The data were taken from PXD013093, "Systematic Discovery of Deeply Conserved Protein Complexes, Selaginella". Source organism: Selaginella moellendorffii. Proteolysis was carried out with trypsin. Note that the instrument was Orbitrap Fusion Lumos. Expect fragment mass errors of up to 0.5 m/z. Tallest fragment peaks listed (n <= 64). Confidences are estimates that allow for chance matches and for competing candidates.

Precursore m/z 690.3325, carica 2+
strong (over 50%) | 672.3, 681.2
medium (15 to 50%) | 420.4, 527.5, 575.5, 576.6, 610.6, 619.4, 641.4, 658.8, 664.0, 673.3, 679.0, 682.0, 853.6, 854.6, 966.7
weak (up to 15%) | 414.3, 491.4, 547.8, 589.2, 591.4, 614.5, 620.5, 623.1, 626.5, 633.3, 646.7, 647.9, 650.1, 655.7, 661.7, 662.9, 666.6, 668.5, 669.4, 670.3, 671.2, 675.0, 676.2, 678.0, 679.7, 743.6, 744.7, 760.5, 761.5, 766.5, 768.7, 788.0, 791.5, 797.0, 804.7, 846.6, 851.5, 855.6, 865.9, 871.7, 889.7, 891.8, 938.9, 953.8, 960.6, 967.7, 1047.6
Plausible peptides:
1) DIGQLSM(+15.99)GAASSAR (prob. 99%)
Elemental formula: C54H94N18O22S; Calculated monoisotopic mass: 1378.6511 Da; Error: -0.5 ppm; Bonds covered: 8 of 13; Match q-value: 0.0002
Fragment assignments:
| m/z | ion |
|---|---|
| 414.3 | b4 |
| 420.4 | y4 |
| 491.4 | y5 |
| 527.5 | b5 |
| 576.6 | y12(2+) |
| 614.5 | b6 |
| 619.4 | y7 |
| 620.5 | y7 13C |
| 681.2 | p-H2O(2+) |
| 743.6 | b7-H2O |
| 761.5 | b7 |
| 766.5 | y8 |
| 853.6 | y9 |
| 854.6 | y9 13C |
| 871.7 | b9-H2O |
| 889.7 | b9 |
| 960.6 | b10 |
| 966.7 | y10 |
| 967.7 | y10 13C |
| 1047.6 | b11 |